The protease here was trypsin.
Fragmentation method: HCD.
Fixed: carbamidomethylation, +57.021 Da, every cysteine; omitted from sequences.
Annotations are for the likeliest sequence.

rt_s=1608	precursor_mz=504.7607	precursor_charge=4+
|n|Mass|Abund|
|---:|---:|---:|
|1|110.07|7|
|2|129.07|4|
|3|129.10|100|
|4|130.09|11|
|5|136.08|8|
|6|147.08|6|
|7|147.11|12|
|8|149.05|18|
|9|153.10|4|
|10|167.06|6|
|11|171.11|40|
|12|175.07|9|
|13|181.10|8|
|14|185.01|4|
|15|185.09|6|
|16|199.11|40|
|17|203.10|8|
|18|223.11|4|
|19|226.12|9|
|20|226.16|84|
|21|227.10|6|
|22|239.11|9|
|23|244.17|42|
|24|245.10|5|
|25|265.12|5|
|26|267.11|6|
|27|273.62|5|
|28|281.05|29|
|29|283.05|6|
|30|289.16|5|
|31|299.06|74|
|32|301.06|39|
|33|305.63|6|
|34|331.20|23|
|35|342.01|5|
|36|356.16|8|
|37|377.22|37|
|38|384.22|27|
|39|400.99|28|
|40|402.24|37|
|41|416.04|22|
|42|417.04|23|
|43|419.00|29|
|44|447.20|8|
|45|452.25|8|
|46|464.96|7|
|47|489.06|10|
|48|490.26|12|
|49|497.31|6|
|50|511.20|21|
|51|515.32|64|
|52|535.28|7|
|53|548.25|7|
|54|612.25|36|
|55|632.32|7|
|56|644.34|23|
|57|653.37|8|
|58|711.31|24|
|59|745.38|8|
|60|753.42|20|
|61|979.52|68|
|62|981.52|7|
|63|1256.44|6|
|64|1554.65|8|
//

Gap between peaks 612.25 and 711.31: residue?
Spacing 99.06 -> valine (V), residue mass 99.07.

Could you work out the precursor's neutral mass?
2015.014 Da, from (m/z − 1.00728) × 4.

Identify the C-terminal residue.
Lysine (K)

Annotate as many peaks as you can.
147.11 (y1+) | 244.17 (y2+) | 331.20 (y3+) | 402.24 (y4+) | 515.32 (y5+) | 753.42 (y7+) | 377.22 (y7++) | 979.52 (y9+) | 490.26 (y9++) | 653.37 (y12++) | 199.11 (b2+) | 612.25 (b5+) | 711.31 (b6+) | 356.16 (b6++) | 129.10 (y1-H2O+) | 130.09 (y1-NH3+) | 226.16 (y2-H2O+) | 384.22 (y4-H2O+) | 497.31 (y5-H2O+) | 181.10 (b2-H2O+) | 548.25 (b5-CH4SO+) | 171.11 (a2+) | 185.09 (SP internal) | 227.10 (PE internal) | 239.11 (TH internal) | 245.10 (PM(+15.99) internal) | 267.11 (EH internal) | 452.25 (PKPE internal) | 511.20 (PM(+15.99)EH internal) | 110.07 (imm. H)

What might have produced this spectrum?
TPM(+15.99)EHVTPKPETHLASPK
Confidence: 99%
Not ruled out: none

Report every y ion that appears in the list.
y1, y2, y3, y4, y5, y7, y9 and y12.

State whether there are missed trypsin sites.
None.